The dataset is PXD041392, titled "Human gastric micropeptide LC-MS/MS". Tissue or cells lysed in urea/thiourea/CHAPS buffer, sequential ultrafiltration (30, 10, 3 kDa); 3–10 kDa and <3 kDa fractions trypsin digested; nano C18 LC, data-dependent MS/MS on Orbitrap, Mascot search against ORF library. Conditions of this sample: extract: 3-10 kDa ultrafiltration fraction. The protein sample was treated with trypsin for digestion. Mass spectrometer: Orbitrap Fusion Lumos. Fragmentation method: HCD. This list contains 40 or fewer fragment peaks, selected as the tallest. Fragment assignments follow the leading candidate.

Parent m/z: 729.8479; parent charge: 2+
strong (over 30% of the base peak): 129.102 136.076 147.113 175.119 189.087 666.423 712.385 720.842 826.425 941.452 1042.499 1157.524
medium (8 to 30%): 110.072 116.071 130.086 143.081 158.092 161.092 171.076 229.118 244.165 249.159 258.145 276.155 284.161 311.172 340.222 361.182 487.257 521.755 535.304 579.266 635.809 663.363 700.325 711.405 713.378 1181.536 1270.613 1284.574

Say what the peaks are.
136.076 [imm(Y)]; 158.092 [y1-NH3]; 161.092 [a2]; 171.076 [b2-H2O]; 175.119 [y1]; 189.087 [b2]; 229.118 [internal LD]; 284.161 [b3-H2O]; 521.755 [y8(2+)]; 535.304 [y4]; 579.266 [y9(2+)]; 635.809 [y10(2+)]; 663.363 [y5]; 720.842 [precursor-H2O(2+)]; 826.425 [y6]; 941.452 [y7]; 1042.499 [y8]; 1157.524 [y9]; 1270.613 [y10]; 1284.574 [b11]

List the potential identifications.
STLDTDYQMTKR - high, 99%

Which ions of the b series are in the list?
b2 and b11.